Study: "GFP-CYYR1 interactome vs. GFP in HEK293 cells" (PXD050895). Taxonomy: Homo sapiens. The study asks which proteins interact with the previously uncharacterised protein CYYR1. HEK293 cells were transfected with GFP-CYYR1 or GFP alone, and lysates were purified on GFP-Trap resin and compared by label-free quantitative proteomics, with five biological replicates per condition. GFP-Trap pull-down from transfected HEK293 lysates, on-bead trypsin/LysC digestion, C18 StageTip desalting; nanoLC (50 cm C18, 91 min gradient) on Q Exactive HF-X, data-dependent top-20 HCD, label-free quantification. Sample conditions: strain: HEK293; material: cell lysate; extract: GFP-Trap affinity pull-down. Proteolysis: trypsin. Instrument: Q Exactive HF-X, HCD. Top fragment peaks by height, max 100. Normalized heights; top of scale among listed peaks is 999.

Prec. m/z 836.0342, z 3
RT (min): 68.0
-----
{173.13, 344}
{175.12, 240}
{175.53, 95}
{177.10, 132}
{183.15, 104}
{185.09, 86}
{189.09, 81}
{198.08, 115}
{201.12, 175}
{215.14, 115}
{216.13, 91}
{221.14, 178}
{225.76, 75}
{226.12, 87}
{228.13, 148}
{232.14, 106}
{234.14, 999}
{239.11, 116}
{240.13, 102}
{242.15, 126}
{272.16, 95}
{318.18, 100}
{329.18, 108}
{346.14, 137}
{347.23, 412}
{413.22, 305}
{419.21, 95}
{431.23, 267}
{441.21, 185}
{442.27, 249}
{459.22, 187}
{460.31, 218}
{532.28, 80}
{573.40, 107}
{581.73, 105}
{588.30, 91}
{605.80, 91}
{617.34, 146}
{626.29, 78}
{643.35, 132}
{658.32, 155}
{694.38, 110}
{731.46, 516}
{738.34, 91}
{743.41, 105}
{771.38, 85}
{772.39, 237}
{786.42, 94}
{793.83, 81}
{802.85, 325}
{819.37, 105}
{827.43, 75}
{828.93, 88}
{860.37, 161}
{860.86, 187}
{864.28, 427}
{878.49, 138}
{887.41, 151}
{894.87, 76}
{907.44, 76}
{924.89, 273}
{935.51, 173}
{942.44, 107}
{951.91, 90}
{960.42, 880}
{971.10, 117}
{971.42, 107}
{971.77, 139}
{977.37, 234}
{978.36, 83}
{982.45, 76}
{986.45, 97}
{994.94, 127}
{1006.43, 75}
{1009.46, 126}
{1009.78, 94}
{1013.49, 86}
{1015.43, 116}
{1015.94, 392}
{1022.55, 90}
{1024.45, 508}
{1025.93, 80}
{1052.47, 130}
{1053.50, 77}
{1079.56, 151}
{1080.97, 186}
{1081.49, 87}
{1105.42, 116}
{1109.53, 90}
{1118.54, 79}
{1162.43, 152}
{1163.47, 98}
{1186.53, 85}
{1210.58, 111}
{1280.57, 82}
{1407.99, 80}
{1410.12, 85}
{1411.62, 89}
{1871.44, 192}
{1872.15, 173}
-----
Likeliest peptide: [-17.0265]-QFSIQAEDERESTDDESNPLGR
How sure: confident, 99%
Modified residues: cyclisation to pyroglutamate on the N-terminus; Monoisotopic mass: 2505.0892 Da; Precursor error: -3.3 ppm; Share of listed intensity explained: 33%; Bonds covered: 13 of 21; Organism: Homo sapiens; Order not shown by the fragments: Q1-S3, R10-D14, S17-N18, P19-L20
Fragment annotation: 175.12 [y1] | 232.14 [y2] | 329.18 [int. SIQ] | 346.14 [b3] | 431.23 [a4] | 441.21 [b4-H2O] | 442.27 [y4] | 459.22 [b4] | 643.35 [y6] | 658.32 [b6] | 738.34 [y13++] | 772.39 [y7] | 802.85 [y14++] | 860.37 [y15++] | 860.86 [y15++ M+1] | 887.41 [y8] | 924.89 [y16++] | 951.91 [y17-NH3++] | 960.42 [y17++] | 1015.43 [y18-H2O++] | 1015.94 [y18-NH3++] | 1024.45 [y18++] | 1080.97 [y19++]